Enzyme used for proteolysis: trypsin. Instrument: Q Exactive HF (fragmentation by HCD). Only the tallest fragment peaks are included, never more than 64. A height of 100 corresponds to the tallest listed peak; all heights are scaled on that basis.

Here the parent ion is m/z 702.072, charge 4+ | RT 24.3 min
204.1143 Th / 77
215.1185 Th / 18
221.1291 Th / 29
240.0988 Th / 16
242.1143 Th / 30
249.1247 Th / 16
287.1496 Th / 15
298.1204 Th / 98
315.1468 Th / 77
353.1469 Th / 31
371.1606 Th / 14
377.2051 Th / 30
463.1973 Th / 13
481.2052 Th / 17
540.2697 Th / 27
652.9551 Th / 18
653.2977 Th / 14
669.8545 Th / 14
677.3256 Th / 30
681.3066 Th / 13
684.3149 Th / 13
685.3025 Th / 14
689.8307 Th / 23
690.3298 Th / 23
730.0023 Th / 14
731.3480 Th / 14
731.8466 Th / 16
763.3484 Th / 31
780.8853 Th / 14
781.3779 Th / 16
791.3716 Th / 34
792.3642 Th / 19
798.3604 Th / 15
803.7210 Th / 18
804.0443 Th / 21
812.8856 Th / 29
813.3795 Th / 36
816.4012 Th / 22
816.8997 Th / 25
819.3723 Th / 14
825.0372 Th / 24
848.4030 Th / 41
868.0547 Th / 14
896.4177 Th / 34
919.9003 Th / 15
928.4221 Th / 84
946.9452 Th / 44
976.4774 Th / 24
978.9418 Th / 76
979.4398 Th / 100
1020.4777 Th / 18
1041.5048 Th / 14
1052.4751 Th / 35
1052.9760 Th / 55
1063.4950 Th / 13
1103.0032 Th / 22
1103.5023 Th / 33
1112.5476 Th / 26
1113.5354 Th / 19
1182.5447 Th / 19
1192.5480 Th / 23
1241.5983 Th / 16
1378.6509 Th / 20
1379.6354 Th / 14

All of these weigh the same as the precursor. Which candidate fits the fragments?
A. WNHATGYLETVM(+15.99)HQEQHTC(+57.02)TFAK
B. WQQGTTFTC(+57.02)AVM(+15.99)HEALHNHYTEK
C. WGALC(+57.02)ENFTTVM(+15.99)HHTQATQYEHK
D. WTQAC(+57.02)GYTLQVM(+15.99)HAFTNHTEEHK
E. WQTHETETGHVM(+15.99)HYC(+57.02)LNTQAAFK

WQQGTTFTC(+57.02)AVM(+15.99)HEALHNHYTEK, option B. Count of matched b and y ions: 0 for A, 18 for B, 5 for C, 1 for D and 1 for E.

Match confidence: secure, 99%
Peak labels: 377.2051 y3; 540.2697 y4; 677.3256 y5; 791.3716 y6; 928.4221 y7; 1041.5048 y8; 1112.5476 y9; 1241.5983 y10; 1378.6509 y11; 689.8307 y11 2+; 763.3484 y12 2+; 812.8856 y13 2+; 848.4030 y14 2+; 978.9418 y16 2+; 652.9551 y16 3+; 1052.4751 y17 2+; 1103.0032 y18 2+; 315.1468 b2; 681.3066 y11-NH3 2+; 731.3480 y12-CH4SO 2+; 780.8853 y13-CH4SO 2+; 816.4012 y14-CH4SO 2+; 919.9003 y15-NH3 2+; 946.9452 y16-CH4SO 2+; 1020.4777 y17-CH4SO 2+; 298.1204 b2-NH3; 684.3149 b6-H2O; 685.3025 b6-NH3; 287.1496 a2; 221.1291 internal TF-CO; 249.1247 internal TF; 690.3298 y11 2+ isotope; 731.8466 y12-CH4SO 2+ isotope; 816.8997 y14-CH4SO 2+ isotope; 979.4398 y16 2+ isotope; 1052.9760 y17 2+ isotope; 1103.5023 y18 2+ isotope